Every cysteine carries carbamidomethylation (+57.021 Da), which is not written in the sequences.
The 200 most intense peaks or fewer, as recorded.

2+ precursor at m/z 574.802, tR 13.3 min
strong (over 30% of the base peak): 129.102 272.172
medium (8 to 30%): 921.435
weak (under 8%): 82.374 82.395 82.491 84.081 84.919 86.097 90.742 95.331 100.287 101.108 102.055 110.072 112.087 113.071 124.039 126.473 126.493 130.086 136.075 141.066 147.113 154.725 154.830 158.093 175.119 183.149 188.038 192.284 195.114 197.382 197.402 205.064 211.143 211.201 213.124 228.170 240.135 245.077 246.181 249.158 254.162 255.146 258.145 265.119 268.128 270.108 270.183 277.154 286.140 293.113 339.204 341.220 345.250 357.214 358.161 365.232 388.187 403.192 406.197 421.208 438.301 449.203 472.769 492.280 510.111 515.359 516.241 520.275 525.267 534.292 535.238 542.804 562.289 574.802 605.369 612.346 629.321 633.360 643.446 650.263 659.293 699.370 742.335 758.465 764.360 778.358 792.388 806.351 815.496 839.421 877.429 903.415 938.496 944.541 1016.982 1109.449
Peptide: VKEYIEDPR (confidence 99%)
Chemical formula: C51H81N13O17 | Calculated mass: 1147.5873 Da | Intensity explained: 67% | Backbone bonds with an ion: 7 of 8 | Protein's organism: Sordaria macrospora | Order not shown by the fragments: E6-D7
What each peak is: 84.08 imm(K-NH3); 86.10 imm(L/I); 101.11 imm(K); 102.06 imm(E); 112.09 imm(R-NH3); 136.08 imm(Y); 158.09 y1-NH3+; 175.12 y1+; 211.14 b2-NH3+; 228.17 b2+; 240.14 int KE-H2O; 245.08 int ED; 249.16 int YI-CO; 254.16 y2-H2O+; 255.15 y2-NH3+; 258.15 int KE; 265.12 int EY-CO; 272.17 y2+; 277.15 int YI; 293.11 int EY; 339.20 b3-H2O+; 357.21 b3+; 358.16 int IED; 388.19 y6-NH3++; 406.20 int EYI; 421.21 int KEY; 492.28 a4+; 516.24 y4+; 520.28 b4+; 525.27 y8++; 534.29 int KEYI; 535.24 int EYIE; 574.80 precursor++; 605.37 a5+; 629.32 y5+; 633.36 b5+; 792.39 y6+; 877.43 b7+; 903.42 y7-H2O+; 921.44 y7+
Probable second peptide in the scan: GM(ox)EGDKGLVVK, 2+, precursor 574.80. Ions: 147.11 y1+; 205.06 b2+; 246.18 y2+; 345.25 y3+; 643.45 y6+; 815.50 y8+; 944.54 y9+

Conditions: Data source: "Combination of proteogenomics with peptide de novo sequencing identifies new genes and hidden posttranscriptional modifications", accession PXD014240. Derived from Sordaria macrospora. Sample details: strain: R19027 (wild type); genotype: wild type; genome: PRJNA391581; material: mycelium; time: 7 days; medium: BMM liquid medium; method: trypsin digestion, pH 8. Cleavage enzyme: trypsin.